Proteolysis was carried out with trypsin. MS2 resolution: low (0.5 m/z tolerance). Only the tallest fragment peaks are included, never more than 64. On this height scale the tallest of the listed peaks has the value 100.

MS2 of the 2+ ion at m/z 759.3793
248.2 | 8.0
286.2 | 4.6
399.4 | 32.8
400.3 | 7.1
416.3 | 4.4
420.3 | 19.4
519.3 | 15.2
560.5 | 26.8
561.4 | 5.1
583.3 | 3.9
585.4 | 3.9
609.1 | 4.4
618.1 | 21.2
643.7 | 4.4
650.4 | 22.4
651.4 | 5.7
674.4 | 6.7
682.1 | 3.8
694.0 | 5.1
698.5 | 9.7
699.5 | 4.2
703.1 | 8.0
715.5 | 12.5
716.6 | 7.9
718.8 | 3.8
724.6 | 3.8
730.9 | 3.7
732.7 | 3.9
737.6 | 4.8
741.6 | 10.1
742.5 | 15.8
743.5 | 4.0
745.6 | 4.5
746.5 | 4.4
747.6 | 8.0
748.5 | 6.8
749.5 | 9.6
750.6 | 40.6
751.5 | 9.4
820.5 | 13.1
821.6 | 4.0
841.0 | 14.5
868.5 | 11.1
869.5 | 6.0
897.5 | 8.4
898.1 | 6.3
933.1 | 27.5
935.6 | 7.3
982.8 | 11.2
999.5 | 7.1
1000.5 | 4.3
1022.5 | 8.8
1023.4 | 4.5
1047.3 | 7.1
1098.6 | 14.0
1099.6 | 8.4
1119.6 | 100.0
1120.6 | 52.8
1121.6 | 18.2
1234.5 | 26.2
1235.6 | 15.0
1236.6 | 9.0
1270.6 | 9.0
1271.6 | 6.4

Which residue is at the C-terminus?
Lysine, K.

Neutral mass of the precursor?
It comes to 1516.744 Da, via (m/z − 1.00728) × 2.

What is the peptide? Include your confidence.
{"LGIDPSDAVMVGDTK": 0.99}

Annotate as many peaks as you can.
y2 248.2; b4 399.4; b4 isotope 400.3; y4 420.3; y5 519.3; y11^2+ 560.5; b6 583.3; y12^2+ 618.1; y6 650.4; y6 isotope 651.4; y13^2+ 674.4; b7 698.5; b7 isotope 699.5; y14^2+ 703.1; y7 749.5; precursor-18^2+ 750.6; y8 820.5; y8 isotope 821.6; b9 868.5; b9 isotope 869.5; y9 935.6; b10 999.5; b10 isotope 1000.5; y10 1022.5; y10 isotope 1023.4; b11 1098.6; b11 isotope 1099.6; y11 1119.6; y11 isotope 1120.6; y12 1234.5; y12 isotope 1235.6; b13 1270.6; b13 isotope 1271.6

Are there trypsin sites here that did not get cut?
Missed cleavages: none.

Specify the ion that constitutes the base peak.
The ion y11 gives the peak at m/z 1119.6; it corresponds to the last 11 residues (PSDAVMVGDTK), charge 1+.

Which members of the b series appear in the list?
b4, b6, b7, b9, b10, b11 and b13.

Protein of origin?
Choline dehydrogenase (A0A8W8K470), residues 250 to 264; the same sequence is also encoded elsewhere (other genes: 2).